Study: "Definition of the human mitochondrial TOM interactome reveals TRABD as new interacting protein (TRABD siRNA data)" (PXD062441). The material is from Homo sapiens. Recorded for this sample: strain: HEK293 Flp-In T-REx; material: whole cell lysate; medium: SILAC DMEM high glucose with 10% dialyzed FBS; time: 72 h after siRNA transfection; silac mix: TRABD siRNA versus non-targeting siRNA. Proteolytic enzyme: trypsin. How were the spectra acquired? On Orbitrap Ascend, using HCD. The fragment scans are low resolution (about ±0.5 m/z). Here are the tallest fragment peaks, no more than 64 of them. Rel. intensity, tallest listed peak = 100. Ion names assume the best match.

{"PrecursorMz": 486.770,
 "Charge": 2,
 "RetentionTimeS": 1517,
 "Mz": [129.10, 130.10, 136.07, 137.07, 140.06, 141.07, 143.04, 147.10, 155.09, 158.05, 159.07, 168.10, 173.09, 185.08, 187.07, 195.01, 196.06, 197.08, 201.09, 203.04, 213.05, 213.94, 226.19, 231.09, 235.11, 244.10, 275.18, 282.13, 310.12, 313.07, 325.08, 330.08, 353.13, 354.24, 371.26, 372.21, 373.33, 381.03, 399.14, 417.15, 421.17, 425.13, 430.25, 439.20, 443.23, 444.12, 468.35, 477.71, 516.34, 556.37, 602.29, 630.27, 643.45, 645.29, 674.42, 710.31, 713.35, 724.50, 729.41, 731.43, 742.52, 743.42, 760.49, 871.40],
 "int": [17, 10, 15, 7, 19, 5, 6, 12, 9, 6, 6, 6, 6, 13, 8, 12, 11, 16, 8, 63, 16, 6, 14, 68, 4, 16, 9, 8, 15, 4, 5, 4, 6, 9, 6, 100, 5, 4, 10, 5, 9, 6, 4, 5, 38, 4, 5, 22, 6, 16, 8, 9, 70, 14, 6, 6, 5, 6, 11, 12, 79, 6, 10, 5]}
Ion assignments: 147.10 is y1 | 275.18 is y2 | 372.21 is y3 | 742.52 is y7 | 231.09 is b2 | 399.14 is b4 | 129.10 is y1-H2O | 354.24 is y3-H2O | 556.37 is y5-H2O | 724.50 is y7-H2O | 213.05 is b2-H2O | 203.04 is a2 | 477.71 is p-H2O^2 | 373.33 is y3 iso1 | 743.42 is y7 iso1
Putative peptide: ETAPTTPKK
ID confidence: 0.70
Alternative assignments: ETPATTPKK (0.25)